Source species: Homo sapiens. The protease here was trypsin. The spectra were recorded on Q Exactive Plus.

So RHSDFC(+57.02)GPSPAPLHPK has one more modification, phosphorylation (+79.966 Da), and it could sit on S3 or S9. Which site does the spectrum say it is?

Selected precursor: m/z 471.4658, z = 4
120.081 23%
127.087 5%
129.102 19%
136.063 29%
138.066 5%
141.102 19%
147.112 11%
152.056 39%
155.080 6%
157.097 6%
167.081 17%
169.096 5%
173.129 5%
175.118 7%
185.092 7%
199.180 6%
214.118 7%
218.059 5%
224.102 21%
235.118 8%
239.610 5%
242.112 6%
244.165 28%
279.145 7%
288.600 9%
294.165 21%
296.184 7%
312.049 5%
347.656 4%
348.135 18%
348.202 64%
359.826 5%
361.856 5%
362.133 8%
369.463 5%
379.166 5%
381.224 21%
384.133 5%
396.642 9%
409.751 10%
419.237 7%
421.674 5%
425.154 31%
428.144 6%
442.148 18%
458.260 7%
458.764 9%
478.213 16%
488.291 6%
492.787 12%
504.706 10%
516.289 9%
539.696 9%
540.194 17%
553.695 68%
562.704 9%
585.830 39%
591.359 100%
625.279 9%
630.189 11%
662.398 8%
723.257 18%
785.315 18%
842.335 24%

site: S3 | peptide: RHS(+79.97)DFC(+57.02)GPSPAPLHPK. On the basis of b_4++ at 288.600, b_6++ at 442.148 and b_5 at 723.257, the site that fits is S3, not S9.

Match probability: 99%
Assigned peaks:
y_1	147.112
y_2	244.165
y_3	381.224
y_5	591.359
y_5++	296.184
y_6	662.398
b_2	294.165
b_4++	288.600
b_5	723.257
b_5++	362.133
b_6++	442.148
b_9++	562.704
y_1-H2O	129.102
b_4-H3PO4	478.213
b_4-H3PO4++	239.610
b_5-H3PO4	625.279
b_6-H3PO4	785.315
b_7-H3PO4	842.335
b_7-H3PO4++	421.674
b_9-H2O++	553.695
GP-CO internal	127.087
PA-CO internal	141.102
GP internal	155.080
PS-CO internal	157.097
PS-H2O internal	167.081
PA internal	169.096
PS internal	185.092
C(+57.02)G internal	218.059
GPS-H2O internal	224.102
HP internal	235.118
GPS internal	242.112
PLH internal	348.202
APLH internal	419.237
PAPLH internal	516.289
imm F	120.081